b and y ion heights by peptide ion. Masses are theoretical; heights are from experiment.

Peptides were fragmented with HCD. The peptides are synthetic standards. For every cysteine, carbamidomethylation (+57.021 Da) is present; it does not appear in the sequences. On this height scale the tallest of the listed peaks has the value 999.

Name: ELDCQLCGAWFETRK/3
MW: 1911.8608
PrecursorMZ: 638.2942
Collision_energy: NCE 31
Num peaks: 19
147.113 254 y1
243.134 76 b2
340.690 87 y5++
404.262 353 y3
433.730 203 y6++
497.759 305 y8++
533.304 325 y4
577.774 999 y9++
634.316 899 y10++
680.373 648 y5
698.346 556 y11++
778.361 626 y12++
835.874 994 y13++
866.452 536 y6
892.416 60 y14++
937.489 180 y7
994.510 491 y8
1154.541 349 y9
1267.625 170 y10

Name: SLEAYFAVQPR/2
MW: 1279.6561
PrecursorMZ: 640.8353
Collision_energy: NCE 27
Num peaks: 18
175.119 16 y1
201.123 481 b2
272.172 316 y2
330.166 345 b3
359.206 15 y6++
400.230 291 y3
401.203 259 b4
440.737 33 y7++
499.299 280 y4
540.777 14 y9++
564.266 108 b5
570.336 541 y5
711.335 36 b6
717.404 999 y6
782.372 42 b7
880.468 694 y7
951.505 569 y8
1080.547 423 y9

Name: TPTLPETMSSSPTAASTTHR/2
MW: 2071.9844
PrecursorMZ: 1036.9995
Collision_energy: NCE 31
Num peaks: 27
175.119 77 y1
199.108 247 b2
300.155 293 b3
413.239 242 b4
510.292 13 b5
514.273 22 y4
601.305 85 y5
639.335 34 b6
672.342 79 y6
717.836 24 y14++
743.379 41 y7
830.883 357 y16++
844.427 27 y8
871.423 14 b8
887.425 66 y17++
941.480 344 y9
986.476 38 y19++
1028.512 251 y10
1115.544 170 y11
1202.576 325 y12
1333.616 176 y13
1434.664 163 y14
1563.707 58 y15
1660.760 999 y16
1660.773 999 b17
1773.844 26 y17
1874.891 33 y18

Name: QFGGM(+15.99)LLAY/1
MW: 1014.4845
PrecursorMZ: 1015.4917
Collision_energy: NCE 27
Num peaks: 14
182.081 33 y1
253.118 80 y2
276.134 79 b2
333.156 59 b3
366.202 51 y3
390.177 114 b4
479.286 70 y4
537.213 508 b5
626.322 25 y5
650.297 985 b6
740.365 49 y7
763.381 999 b7
834.418 868 b8
887.433 55 y8

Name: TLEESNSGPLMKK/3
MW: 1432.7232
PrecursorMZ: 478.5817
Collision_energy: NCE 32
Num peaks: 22
147.113 474 y1
215.139 999 b2
275.208 517 y2
308.696 149 y5++
337.207 82 y6++
344.182 85 b3
380.723 100 y7++
406.248 396 y3
437.744 104 y8++
481.260 422 y9++
519.332 137 y4
545.782 244 y10++
560.256 28 b5
610.303 600 y11++
616.385 495 y5
666.845 152 y12++
673.407 547 y6
760.439 531 y7
874.482 214 y8
961.514 474 y9
1090.556 92 y10
1219.599 12 y11

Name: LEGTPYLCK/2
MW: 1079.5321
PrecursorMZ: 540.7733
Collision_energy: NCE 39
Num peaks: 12
147.113 115 y1
243.134 491 b2
300.155 152 b3
307.143 999 y2
340.675 81 y5++
420.228 510 y3
583.291 188 y4
661.319 6 b6
680.344 782 y5
781.391 38 y6
838.413 222 y7
967.455 87 y8